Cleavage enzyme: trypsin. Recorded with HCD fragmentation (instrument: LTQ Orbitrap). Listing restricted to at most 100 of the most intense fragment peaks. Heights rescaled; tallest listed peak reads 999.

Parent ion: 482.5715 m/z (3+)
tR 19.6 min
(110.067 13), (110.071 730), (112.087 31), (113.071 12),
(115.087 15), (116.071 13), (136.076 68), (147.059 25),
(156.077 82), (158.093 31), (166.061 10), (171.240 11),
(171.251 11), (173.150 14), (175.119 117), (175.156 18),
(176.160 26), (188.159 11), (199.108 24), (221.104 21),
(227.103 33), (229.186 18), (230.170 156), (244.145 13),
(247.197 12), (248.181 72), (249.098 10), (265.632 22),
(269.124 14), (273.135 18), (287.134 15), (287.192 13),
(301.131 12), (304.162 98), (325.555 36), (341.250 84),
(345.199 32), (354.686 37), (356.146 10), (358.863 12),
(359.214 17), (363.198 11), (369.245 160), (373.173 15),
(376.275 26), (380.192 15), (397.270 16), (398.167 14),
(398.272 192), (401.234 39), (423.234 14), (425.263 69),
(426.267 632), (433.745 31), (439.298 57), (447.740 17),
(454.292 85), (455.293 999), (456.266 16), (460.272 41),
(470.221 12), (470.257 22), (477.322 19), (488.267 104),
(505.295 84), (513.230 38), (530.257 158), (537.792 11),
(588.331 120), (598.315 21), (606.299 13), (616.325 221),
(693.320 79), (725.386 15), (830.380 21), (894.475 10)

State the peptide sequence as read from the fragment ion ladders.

Neutral precursor mass: 1444.693 Da, from m/z 482.5715 at charge 3+.

y ladder (C-terminus first), start = water + proton (19.018):
y1 175.119: +156.101 = R
y2 304.162: +129.043 = E
y4 530.257: +226.095 = a gap that could be E + P
y5 693.320: +163.063 = Y
y6 830.380: +137.060 = H
MH+ exceeds the last y ion by 615.32, corresponding to unidentified residues

Here is the b series, read from the N-terminus and starting from a proton (1.007):
b1 287.192: +286.185 = G with the terminal +229.16
b? 401.234: +114.042 = a mass that would fit N, or G + G
b? 488.267: +87.033 = S
b? 616.325: +128.058 = Q

Together the steps give [TMT6plex]-G<gap 114.042>SQHY<gap 226.095>ER, with each open stretch written as its mass.

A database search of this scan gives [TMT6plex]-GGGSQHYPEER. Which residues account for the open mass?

GG accounts for the 114.042 gap (calc. 114.043).
PE accounts for the 226.095 gap (calc. 226.095).
Whole peptide: calculated 1444.690 Da, measured 1444.693.

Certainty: almost certain
Peak identities: y1 (175.119) | y2 (304.162) | y4 (530.257) | y4(2+) (265.632) | y5 (693.320) | y6 (830.380) | b1 (287.192) | b3 (401.234) | b4 (488.267) | b5 (616.325) | y1-17 (158.093) | y2-17 (287.134) | y4-17 (513.230) | b4-18 (470.257) | b5-18 (598.315) | a4 (460.272) | a5 (588.331) | internal PEE (356.146) | imm. H (110.071) | imm. R-17 (112.087) | imm. Y (136.076) | tag ion (230.170)